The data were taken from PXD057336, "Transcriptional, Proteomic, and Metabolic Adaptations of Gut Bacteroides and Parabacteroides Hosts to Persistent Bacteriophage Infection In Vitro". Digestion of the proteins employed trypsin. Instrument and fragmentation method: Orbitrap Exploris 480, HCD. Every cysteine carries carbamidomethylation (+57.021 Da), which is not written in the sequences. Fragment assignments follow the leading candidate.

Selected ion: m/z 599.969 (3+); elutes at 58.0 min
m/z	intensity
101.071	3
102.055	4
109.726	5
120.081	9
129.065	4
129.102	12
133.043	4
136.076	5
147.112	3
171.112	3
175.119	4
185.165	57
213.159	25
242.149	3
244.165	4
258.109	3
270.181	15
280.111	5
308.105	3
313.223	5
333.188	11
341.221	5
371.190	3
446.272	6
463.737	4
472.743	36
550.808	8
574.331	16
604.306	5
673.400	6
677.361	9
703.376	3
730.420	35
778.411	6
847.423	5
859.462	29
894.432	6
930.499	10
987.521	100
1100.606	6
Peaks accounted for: 147.112: y1 +K; 244.165: y2 +P; 677.361: y6; 778.411: y7 +T; 129.102: y1-18; 101.071: imm(Q); 102.055: imm(E); 120.081: imm(F); 133.043: imm(C(cam))
Leading candidate: VKELFCNETGFQTPK 90%
PTMs: only the fixed ones
Elemental formula: C80H124N20O25S
Calculated mass: 1796.8767 Da
Bond coverage: 4 of 14
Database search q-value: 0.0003
Order not shown by the fragments: V1-E8, G10-T13
Apparently also in the isolation window: VLGAEGVQIGTR (2+), giving 175.119: y1; 213.159: b2; 270.181: b3; 333.188: y3; 341.221: b4; 446.272: y4; 574.331: y5; 673.400: y6; 730.420: y7; 859.462: y8; 930.499: y9; 987.521: y10; 1100.606: y11